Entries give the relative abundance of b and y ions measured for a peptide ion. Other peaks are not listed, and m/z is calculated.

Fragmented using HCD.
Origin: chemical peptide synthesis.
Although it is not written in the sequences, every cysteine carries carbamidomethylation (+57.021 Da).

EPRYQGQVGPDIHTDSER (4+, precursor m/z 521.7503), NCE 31
[175.119, 781] (y1+),[304.162, 56] (y2+),[357.168, 2849] (y9+++),[372.667, 1825] (y6++)
[376.176, 561] (y10+++),[391.194, 1682] (y3+),[429.209, 2215] (y7++),[430.206, 311] (b7++)
[486.723, 983] (y8++),[506.221, 947] (y4+),[535.249, 4855] (y9++),[563.760, 9999] (y10++)
[565.269, 489] (b15+++),[607.268, 4025] (y5+),[613.294, 3759] (y11++),[614.291, 620] (b11++)
[652.317, 170] (y17+++),[674.326, 176] (b5+),[705.834, 218] (y13++),[731.347, 604] (b6+)
[744.327, 4956] (y6+),[857.411, 1225] (y7+),[859.406, 983] (b7+),[958.474, 77] (b8+)
[972.438, 796] (y8+),[1069.491, 374] (y9+),[1126.512, 486] (y10+)

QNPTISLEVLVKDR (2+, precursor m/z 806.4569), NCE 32
[175.119, 3073] (y1+),[243.109, 3186] (b2+),[418.241, 1710] (y3+),[441.209, 718] (b4+)
[517.309, 1061] (y4+),[586.356, 1189] (y10++),[630.393, 1323] (y5+),[685.406, 5107] (y12++)
[729.462, 1931] (y6+),[858.504, 3598] (y7+),[971.588, 2145] (y8+),[1058.620, 9999] (y9+)
[1171.704, 2049] (y10+),[1272.752, 1042] (y11+),[1369.805, 7055] (y12+)

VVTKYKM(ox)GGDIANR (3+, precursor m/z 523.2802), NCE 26
[175.119, 179] (y1+),[199.144, 2666] (b2+),[237.145, 44] (y4++),[289.162, 108] (y2+)
[300.192, 290] (b3+),[360.199, 655] (y3+),[425.198, 355] (y8++),[428.287, 78] (b4+)
[433.744, 121] (b7++),[462.255, 50] (b8++),[473.283, 731] (y4+),[489.245, 456] (y9++)
[490.765, 64] (b9++),[548.279, 498] (b10++),[570.777, 1849] (y10++),[588.310, 294] (y5+)
[591.350, 151] (b5+),[604.821, 86] (b11++),[634.824, 1182] (y11++),[640.339, 52] (b12++)
[645.331, 176] (y6+),[685.348, 9999] (y12++),[697.361, 51] (b13++),[702.353, 641] (y7+)
[719.445, 250] (b6+),[734.882, 1439] (y13++),[849.388, 179] (y8+),[977.483, 92] (y9+)
[1140.547, 89] (y10+)

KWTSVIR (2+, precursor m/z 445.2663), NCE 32
[175.119, 1560] (y1+),[288.203, 230] (y2+),[315.182, 399] (b2+),[381.219, 17] (y6++)
[387.271, 265] (y3+),[416.229, 77] (b3+),[474.303, 1561] (y4+),[575.351, 9999] (y5+)
[602.330, 81] (b5+),[715.414, 29] (b6+),[761.430, 9521] (y6+)

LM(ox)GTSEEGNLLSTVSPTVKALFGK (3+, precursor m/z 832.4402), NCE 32
[147.113, 6869] (y1+),[204.134, 5385] (y2+),[261.127, 9325] (b2+),[268.166, 4648] (y5++)
[318.148, 3020] (b3+),[351.203, 6459] (y3+),[464.287, 2275] (y4+),[480.797, 3647] (y9++)
[524.313, 5063] (y10++),[535.324, 3498] (y5+),[663.419, 2204] (y6+),[667.888, 2149] (y13++)
[935.378, 4553] (b9+),[960.588, 8847] (y9+),[1047.620, 9999] (y10+),[1118.097, 2937] (y22++)
[1146.688, 3645] (y11+),[1247.736, 3911] (y12+),[1334.768, 6825] (y13+),[1447.852, 2683] (y14+)

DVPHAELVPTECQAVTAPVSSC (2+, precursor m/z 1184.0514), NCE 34
[179.048, 3318] (y1+),[215.103, 65] (b2+),[266.081, 1224] (y2+),[312.155, 103] (b3+)
[353.113, 3139] (y3+),[449.214, 728] (b4+),[452.181, 252] (y4+),[520.251, 928] (b5+)
[549.234, 9999] (y5+),[594.798, 48] (b11++),[620.271, 1568] (y6+),[649.294, 1695] (b6+)
[674.814, 38] (b12++),[721.319, 330] (y7+),[738.843, 127] (b13++),[762.378, 3357] (b7+)
[774.362, 689] (b14++),[820.387, 104] (y8+),[823.896, 66] (b15++),[861.446, 4699] (b8+)
[874.420, 55] (b16++),[1059.547, 108] (b10+),[1188.589, 229] (b11+),[1348.620, 76] (b12+)
[1476.679, 34] (b13+)

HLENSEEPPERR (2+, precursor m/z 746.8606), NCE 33
[175.119, 7021] (y1+),[251.150, 6064] (b2+),[331.220, 3454] (y2+),[380.193, 1069] (b3+)
[494.236, 1471] (b4+),[557.268, 3488] (y9++),[581.268, 660] (b5+),[621.789, 1385] (y10++)
[654.368, 9999] (y5+),[678.331, 1758] (y11++),[710.310, 2372] (b6+),[783.411, 1236] (y6+)
[839.353, 8202] (b7+),[1113.528, 1199] (y9+),[1162.501, 1827] (b10+),[1242.571, 1136] (y10+)
[1318.602, 2663] (b11+),[1355.655, 831] (y11+)

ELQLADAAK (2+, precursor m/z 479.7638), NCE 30
[147.113, 2539] (y1+),[218.150, 1736] (y2+),[238.129, 192] (y5++),[243.134, 970] (b2+)
[289.187, 3003] (y3+),[358.701, 344] (y7++),[371.193, 1354] (b3+),[404.214, 3796] (y4+)
[475.251, 9853] (y5+),[588.335, 9999] (y6+),[670.341, 48] (b6+),[716.394, 4379] (y7+)
[812.415, 205] (b8+),[829.478, 242] (y8+)

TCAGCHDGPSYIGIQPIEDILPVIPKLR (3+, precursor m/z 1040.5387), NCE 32
[175.119, 1837] (y1+),[262.086, 388] (b2+),[288.203, 236] (y2+),[411.782, 1016] (y7++)
[468.324, 281] (y8++),[513.351, 2707] (y4+),[522.187, 439] (b10++),[603.719, 779] (b11++)
[626.435, 713] (y5+),[660.261, 352] (b12++),[688.772, 1148] (b13++),[725.503, 283] (y6+)
[745.314, 332] (b14++),[751.969, 864] (y13++),[802.261, 554] (b7+),[809.343, 263] (b15++)
[822.556, 9999] (y7+),[859.282, 398] (b8+),[935.640, 2593] (y8+),[1043.367, 345] (b10+)
[1048.724, 756] (y9+),[1163.751, 1084] (y10+),[1206.430, 585] (b11+),[1292.794, 1495] (y11+)
[1319.514, 1401] (b12+),[1376.536, 1052] (b13+),[1489.620, 1229] (b14+),[1502.930, 3374] (y13+)
[1617.678, 1968] (b15+)

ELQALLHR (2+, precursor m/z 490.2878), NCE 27
[175.119, 2477] (y1+),[243.134, 1688] (b2+),[269.677, 164] (y4++),[305.195, 481] (y5++)
[312.178, 3879] (y2+),[369.224, 2878] (y6++),[371.193, 1368] (b3+),[425.262, 6533] (y3+)
[425.767, 1788] (y7++),[442.230, 1041] (b4+),[538.346, 5097] (y4+),[555.314, 618] (b5+)
[609.383, 9999] (y5+),[668.398, 230] (b6+),[737.442, 7172] (y6+),[805.457, 317] (b7+)
[850.526, 126] (y7+)

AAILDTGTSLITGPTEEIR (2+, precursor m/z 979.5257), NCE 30
[175.119, 1848] (y1+),[256.166, 4914] (b3+),[288.203, 1048] (y2+),[417.246, 1207] (y3+)
[585.324, 1426] (b6+),[743.393, 1161] (b8+),[744.389, 2364] (y6+),[801.410, 6484] (y7+)
[902.458, 9999] (y8+),[1015.542, 6469] (y9+),[1128.626, 3117] (y10+),[1215.658, 3288] (y11+)
[1373.727, 4440] (y13+),[1474.775, 2683] (y14+),[1589.802, 3962] (y15+)

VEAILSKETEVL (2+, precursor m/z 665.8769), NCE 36
[132.102, 1571] (y1+),[229.118, 9999] (b2+),[231.170, 1244] (y2+),[300.155, 7792] (b3+)
[413.239, 1582] (b4+),[486.274, 63] (b9++),[526.324, 429] (b5+),[613.356, 187] (b6+)
[718.398, 726] (y6+),[805.430, 1066] (y7+),[870.493, 641] (b8+),[918.514, 871] (y8+)
[971.541, 781] (b9+),[1031.598, 131] (y9+),[1100.583, 906] (b10+),[1102.635, 246] (y10+)

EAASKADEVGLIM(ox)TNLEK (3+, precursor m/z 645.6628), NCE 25
[147.113, 2300] (y1+),[201.087, 722] (b2+),[272.124, 826] (b3+),[276.155, 803] (y2+)
[432.728, 4362] (y7++),[479.727, 791] (b10++),[489.270, 841] (y8++),[517.781, 1267] (y9++)
[536.269, 1009] (b11++),[567.315, 1786] (y10++),[604.330, 3188] (y5+),[751.365, 9999] (y6+)
[802.358, 1891] (b8+),[830.417, 1324] (b16++),[832.432, 1617] (y15++),[864.450, 6586] (y7+)
[867.951, 2428] (y16++),[901.426, 1301] (b9+),[903.469, 1438] (y17++),[958.448, 3405] (b10+)
[1034.555, 3606] (y9+),[1071.532, 2429] (b11+)

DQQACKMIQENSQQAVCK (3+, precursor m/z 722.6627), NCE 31
[147.113, 4323] (y1+),[244.093, 8085] (b2+),[307.143, 9999] (y2+),[372.151, 2563] (b3+)
[406.212, 3972] (y3+),[443.188, 2863] (b4+),[477.249, 3921] (y4+),[488.223, 820] (b8++)
[605.308, 4028] (y5+),[616.774, 991] (b10++),[733.366, 1405] (y6+),[782.385, 1548] (y13++)
[820.398, 4699] (y7+),[862.355, 6347] (b7+),[880.888, 1958] (b15++),[934.441, 4672] (y8+)
[961.948, 3618] (y16++),[975.439, 4050] (b8+),[1063.484, 4514] (y9+),[1191.542, 2134] (y10+)
[1304.626, 1271] (y11+)